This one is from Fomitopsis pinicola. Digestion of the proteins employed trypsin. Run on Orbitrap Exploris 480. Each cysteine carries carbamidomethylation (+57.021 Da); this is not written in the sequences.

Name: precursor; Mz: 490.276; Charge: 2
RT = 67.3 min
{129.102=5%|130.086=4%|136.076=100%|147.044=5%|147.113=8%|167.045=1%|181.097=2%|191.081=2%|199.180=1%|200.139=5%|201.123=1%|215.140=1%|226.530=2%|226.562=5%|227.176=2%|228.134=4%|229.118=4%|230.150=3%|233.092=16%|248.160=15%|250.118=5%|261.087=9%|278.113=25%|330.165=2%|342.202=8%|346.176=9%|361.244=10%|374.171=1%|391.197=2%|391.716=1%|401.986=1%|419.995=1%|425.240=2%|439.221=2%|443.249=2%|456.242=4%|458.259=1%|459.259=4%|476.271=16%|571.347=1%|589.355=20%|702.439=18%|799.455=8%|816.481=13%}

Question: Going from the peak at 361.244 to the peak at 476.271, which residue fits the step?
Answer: The step is 115.027; aspartate (D) has residue mass 115.027 and matches it.

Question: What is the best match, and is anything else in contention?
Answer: {"YNILDLTK": 0.98}

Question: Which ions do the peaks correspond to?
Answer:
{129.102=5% y1-H2O|130.086=4% y1-NH3|136.076=100% immonium Y|147.044=5% ?|147.113=8% y1|167.045=1% ?|181.097=2% ?|191.081=2% ?|199.180=1% internal IL-CO|200.139=5% internal NI-CO|201.123=1% internal LD-CO|215.140=1% internal LT|226.530=2% ?|226.562=5% ?|227.176=2% internal IL|228.134=4% internal NI|229.118=4% internal LD|230.150=3% y2-H2O|233.092=16% ?|248.160=15% y2|250.118=5% a2|261.087=9% b2-NH3|278.113=25% b2|330.165=2% internal DLT|342.202=8% internal ILD|346.176=9% ?|361.244=10% y3|374.171=1% b3-NH3|391.197=2% b3|391.716=1% ?|401.986=1% ?|419.995=1% ?|425.240=2% ?|439.221=2% ?|443.249=2% internal LDLT|456.242=4% internal NILD|458.259=1% y4-H2O|459.259=4% ?|476.271=16% y4|571.347=1% y5-H2O|589.355=20% y5|702.439=18% y6|799.455=8% y7-NH3|816.481=13% y7}

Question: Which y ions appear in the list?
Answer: y1, y2, y3, y4, y5, y6 and y7.

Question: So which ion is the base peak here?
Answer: The signal at m/z 136.076 corresponds to immonium Y, namely the immonium ion of tyrosine.

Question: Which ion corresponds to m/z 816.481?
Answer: The identity of the m/z 816.481 peak is y7: the last 7 residues (NILDLTK), charge 1+.

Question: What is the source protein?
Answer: Catalase (DAEQUDRAFT_697473, A0A165M4S2, Daedalea quercina), residues 282 to 289; the same sequence is also encoded elsewhere (other genes: 3).